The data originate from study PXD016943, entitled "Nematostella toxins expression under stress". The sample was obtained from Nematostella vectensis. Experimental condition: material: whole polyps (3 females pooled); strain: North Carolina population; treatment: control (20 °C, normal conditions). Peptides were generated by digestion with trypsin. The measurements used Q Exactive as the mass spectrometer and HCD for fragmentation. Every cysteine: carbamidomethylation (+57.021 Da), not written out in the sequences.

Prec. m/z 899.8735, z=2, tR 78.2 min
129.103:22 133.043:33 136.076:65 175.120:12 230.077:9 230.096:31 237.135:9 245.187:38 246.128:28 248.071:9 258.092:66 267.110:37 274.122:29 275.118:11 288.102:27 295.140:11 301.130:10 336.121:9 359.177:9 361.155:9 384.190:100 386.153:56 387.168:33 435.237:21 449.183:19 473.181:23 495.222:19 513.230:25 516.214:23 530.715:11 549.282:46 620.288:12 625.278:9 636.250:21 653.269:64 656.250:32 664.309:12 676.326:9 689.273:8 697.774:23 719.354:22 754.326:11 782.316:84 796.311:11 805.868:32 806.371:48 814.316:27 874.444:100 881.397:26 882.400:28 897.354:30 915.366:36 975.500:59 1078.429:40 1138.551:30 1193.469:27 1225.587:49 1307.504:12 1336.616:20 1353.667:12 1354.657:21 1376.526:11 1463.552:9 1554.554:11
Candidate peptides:
* HVCGSDGTTYDNSCLL (confidence 0.99)
PTMs: only the fixed ones
Precursor error: +1.5 ppm
Share of listed intensity explained: 25%
Cleavages seen: 9 of 15
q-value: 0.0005
Stretches of unproven order: H1-V2, C3-D6, G7-T8
Fragment assignments:
245.187: y2+
237.135: b2+
656.250: b6+
814.316: b8+
915.366: b9+
1078.429: b10+
1193.469: b11+
1307.504: b12+
697.774: b13++
1554.554: b14+
796.311: b8-H2O+
897.354: b9-H2O+
449.183: b9-H2O++
530.715: b10-H2O++
1376.526: b13-H2O+
361.155: internal-SCL
133.043: immonium C(cam)
136.076: immonium Y